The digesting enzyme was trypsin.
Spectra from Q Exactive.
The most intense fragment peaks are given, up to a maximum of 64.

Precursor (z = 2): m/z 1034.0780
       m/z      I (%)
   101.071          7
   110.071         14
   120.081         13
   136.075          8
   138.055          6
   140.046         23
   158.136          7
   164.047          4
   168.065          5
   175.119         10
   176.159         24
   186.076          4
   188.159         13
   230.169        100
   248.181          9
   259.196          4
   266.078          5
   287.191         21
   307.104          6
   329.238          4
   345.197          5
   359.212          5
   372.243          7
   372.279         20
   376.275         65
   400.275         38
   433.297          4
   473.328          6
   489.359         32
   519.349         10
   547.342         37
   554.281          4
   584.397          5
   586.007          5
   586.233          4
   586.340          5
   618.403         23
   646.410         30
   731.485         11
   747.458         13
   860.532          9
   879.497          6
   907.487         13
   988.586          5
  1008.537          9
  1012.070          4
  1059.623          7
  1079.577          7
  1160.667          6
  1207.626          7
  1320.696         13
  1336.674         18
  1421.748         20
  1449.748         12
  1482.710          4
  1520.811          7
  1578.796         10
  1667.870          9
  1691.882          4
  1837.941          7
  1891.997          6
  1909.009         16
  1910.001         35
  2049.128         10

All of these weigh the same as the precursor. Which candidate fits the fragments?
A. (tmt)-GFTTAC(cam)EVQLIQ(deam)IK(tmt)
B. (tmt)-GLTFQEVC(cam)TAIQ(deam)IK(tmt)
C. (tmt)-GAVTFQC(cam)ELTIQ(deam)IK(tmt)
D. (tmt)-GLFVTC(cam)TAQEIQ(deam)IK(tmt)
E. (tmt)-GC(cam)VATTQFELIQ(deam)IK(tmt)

D. Matched ions (b and y): 9 for A, 11 for B, 9 for C, 25 for D and 9 for E.

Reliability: 99%
Labelled peaks: 376.28 y1; 489.36 y2; 618.40 y3; 731.49 y4; 860.53 y5; 988.59 y6; 1059.62 y7; 1160.67 y8; 1320.70 y9; 1421.75 y10; 1520.81 y11; 1667.87 y12; 287.19 b1; 400.28 b2; 547.34 b3; 646.41 b4; 747.46 b5; 907.49 b6; 1008.54 b7; 1079.58 b8; 1207.63 b9; 1336.67 b10; 1449.75 b11; 1578.80 b12; 1691.88 b13; 259.20 a1; 372.28 a2; 519.35 a3; 879.50 a6; 101.07 imm(Q); 120.08 imm(F); 230.17 whole tag